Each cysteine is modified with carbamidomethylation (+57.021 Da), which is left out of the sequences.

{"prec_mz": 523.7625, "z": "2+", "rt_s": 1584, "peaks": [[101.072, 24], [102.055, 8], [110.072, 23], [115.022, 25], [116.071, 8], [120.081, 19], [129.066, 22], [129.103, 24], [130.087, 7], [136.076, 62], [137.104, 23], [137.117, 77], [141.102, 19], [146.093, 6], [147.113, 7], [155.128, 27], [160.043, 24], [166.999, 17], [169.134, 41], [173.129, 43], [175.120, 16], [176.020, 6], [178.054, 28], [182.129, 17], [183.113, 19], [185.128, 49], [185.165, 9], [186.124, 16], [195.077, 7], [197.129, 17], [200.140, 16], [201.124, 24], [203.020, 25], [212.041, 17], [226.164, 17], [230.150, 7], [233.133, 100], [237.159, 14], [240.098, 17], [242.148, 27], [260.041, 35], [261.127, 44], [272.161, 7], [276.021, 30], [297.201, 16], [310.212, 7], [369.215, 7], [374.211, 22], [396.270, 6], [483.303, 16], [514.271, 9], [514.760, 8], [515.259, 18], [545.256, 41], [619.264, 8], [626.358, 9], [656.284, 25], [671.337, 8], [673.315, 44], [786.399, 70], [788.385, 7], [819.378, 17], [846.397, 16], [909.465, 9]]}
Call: M(ox)LLQSSEGR(+10) - very strong, 99%
Molecular formula: C35[13C]6H73N9[15N]4O16S
Explained intensity: 34%
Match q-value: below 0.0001
Protein: U5 small nuclear ribonucleoprotein 200 kDa helicase (SNRNP200, O75643)
Protein positions: 1367-1375
Explained peaks:
101.07 → immonium Q
102.06 → immonium E
185.13 → y1
197.13 → b2-CH4SO
233.13 → a2
242.15 → y2
261.13 → b2
310.21 → b3-CH4SO
374.21 → b3
514.76 → precursor-H2O 2+
545.26 → y5
656.28 → y6-NH3
673.32 → y6
786.40 → y7

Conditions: Protein digestion was performed with trypsin. Recorded with HCD fragmentation (instrument: Q Exactive).